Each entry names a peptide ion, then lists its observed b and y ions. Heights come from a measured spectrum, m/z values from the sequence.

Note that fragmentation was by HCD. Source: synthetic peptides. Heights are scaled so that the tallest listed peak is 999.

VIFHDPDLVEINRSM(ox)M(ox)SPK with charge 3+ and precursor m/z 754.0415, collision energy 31
147.113 135 y1+
213.160 550 b2+
244.166 360 y2+
331.198 74 y3+
360.228 26 b3+
497.287 124 b4+
548.268 58 y9++
583.298 34 b10++
612.314 330 b5+
612.789 37 y10++
662.323 501 y11++
718.865 136 y12++
774.912 24 b13++
818.428 140 b14++
824.394 119 b7+
824.905 999 y14++
868.402 39 y7+
882.419 645 y15++
937.478 113 b8+
950.948 304 y16++
982.444 43 y8+
1008.979 35 b17++
1024.482 294 y17++
1036.546 36 b9+
1095.529 42 y9+
1165.589 50 b10+
1224.571 35 y10+
1278.673 24 b11+
1323.640 34 y11+

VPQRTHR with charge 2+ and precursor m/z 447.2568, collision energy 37
175.119 999 y1+
197.128 71 b2+
285.167 22 y4++
312.178 97 y2+
397.723 455 y6++
413.226 164 y3+
481.288 64 b4+
582.336 53 b5+
697.385 14 y5+
719.395 205 b6+
794.438 38 y6+

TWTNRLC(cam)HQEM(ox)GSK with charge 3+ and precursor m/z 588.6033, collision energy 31
147.113 135 y1+
234.145 28 y2+
288.134 220 b2+
291.166 22 y3+
330.167 22 b5++
416.685 24 y7++
438.202 36 y4+
535.253 38 b8++
599.283 99 b9++
631.292 84 y10++
663.804 80 b10++
688.314 75 y11++
695.303 79 y6+
738.838 999 y12++
809.348 33 b13++
831.877 124 y13++
832.362 168 y7+
932.441 39 b7+

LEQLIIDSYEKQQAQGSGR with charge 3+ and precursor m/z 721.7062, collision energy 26
175.119 12 y1+
232.140 8 y2+
243.134 264 b2+
319.172 15 y3+
371.193 428 b3+
376.194 88 y4+
416.207 8 y8++
480.254 50 y9++
484.277 249 b4+
504.252 82 y5+
544.776 46 y10++
575.290 125 y6+
597.361 156 b5+
626.307 66 y11++
669.823 229 y12++
703.348 81 y7+
727.337 415 y13++
730.885 13 b12++
783.879 999 y14++
794.914 16 b13++
825.472 8 b7+
830.433 5 b14++
831.407 99 y8+
840.421 754 y15++
896.963 484 y16++
912.504 6 b8+
959.502 38 y9+
960.992 451 y17++
1025.514 92 y18++
1088.544 27 y10+
1338.640 7 y12+
1453.667 7 y13+

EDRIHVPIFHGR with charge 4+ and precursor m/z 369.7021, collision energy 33
175.119 161 y1+
185.103 141 y3++
232.140 361 y2+
242.806 26 y6+++
258.638 70 y4++
315.180 60 y5++
321.515 10 y8+++
326.164 213 b5++
363.706 270 y6++
369.199 493 y3+
375.698 98 b6++
401.178 215 b3+
413.240 18 y7++
424.225 79 b7++
480.767 19 b8++
514.262 121 b4+
516.268 999 y4+
629.352 391 y5+
651.321 393 b5+
726.405 137 y6+
750.389 131 b6+

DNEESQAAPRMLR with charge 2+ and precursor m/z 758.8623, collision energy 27
175.119 92 y1+
288.203 12 y2+
372.221 13 y6++
488.162 16 b4+
515.285 141 y9++
575.194 12 b5+
579.806 140 y10++
672.397 15 y5+
701.349 999 y12++
774.290 22 b7+
845.327 25 b8+
1342.606 55 b12+

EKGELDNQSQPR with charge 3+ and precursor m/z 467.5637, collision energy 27
136.589 38 y2++
175.119 72 y1+
244.135 30 y4++
258.145 22 b2+
272.172 744 y2+
279.150 5 b5++
308.164 24 y5++
315.166 14 b3+
336.664 4 b6++
365.186 27 y6++
393.685 43 b7++
400.230 342 y3+
444.209 224 b4+
457.714 29 b8++
479.241 7 y8++
487.262 999 y4+
501.230 27 b9++
557.293 44 b5+
615.321 176 y5+
672.320 146 b6+
729.364 47 y6+
786.363 83 b7+
844.391 14 y7+
914.421 19 b8+

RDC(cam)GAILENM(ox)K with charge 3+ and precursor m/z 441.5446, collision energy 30
147.113 143 y1+
216.587 34 b3++
245.097 35 b4++
269.121 9 y4++
272.135 14 b2+
280.616 18 b5++
294.148 68 y2+
325.663 46 y5++
408.191 179 y3+
432.166 33 b3+
458.221 12 b8++
489.187 454 b4+
537.234 255 y4+
560.225 999 b5+
650.318 393 y5+
673.309 361 b6+
763.402 63 y6+

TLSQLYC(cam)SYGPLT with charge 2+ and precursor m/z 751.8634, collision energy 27
120.066 43 y1+
215.139 999 b2+
302.171 142 b3+
330.202 155 y3+
387.224 122 y4+
430.230 216 b4+
543.314 327 b5+
706.377 88 b6+
797.350 155 y7+
960.413 223 y8+
1073.497 187 y9+
1270.577 272 b11+